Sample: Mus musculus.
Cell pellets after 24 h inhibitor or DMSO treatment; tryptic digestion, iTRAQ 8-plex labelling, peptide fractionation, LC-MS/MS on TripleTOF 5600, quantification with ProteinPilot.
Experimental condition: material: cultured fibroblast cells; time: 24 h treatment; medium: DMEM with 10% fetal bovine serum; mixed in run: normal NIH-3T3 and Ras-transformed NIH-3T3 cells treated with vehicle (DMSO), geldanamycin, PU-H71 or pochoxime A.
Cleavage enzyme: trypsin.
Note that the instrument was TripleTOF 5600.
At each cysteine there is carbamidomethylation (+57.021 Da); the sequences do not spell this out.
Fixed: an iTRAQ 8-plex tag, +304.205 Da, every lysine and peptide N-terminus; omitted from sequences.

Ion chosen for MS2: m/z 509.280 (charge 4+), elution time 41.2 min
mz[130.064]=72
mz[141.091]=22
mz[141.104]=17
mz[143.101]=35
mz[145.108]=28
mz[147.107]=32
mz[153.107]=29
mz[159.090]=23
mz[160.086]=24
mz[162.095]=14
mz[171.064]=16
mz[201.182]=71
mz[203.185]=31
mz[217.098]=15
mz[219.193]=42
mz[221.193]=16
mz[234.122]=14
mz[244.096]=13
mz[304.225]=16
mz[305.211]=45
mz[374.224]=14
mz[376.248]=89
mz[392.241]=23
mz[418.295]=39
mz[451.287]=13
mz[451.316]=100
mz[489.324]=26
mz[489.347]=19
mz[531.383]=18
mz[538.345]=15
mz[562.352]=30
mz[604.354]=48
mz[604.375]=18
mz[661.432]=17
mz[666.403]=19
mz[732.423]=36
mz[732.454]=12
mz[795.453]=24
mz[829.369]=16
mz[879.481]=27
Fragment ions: 451.316 = y1 | 795.453 = y4 | 376.248 = b1 | 489.324 = b2 | 604.354 = b3 | 732.423 = b4 | 879.481 = b5 | 562.352 = y2-NH3 | 305.211 = cleaved tag
Rank 1: ALDQFVNFSEQK
ID confidence: secure
Modified residues: only the fixed ones
Bond coverage: 7 of 11
Precursor neutral mass: 2033.091 Da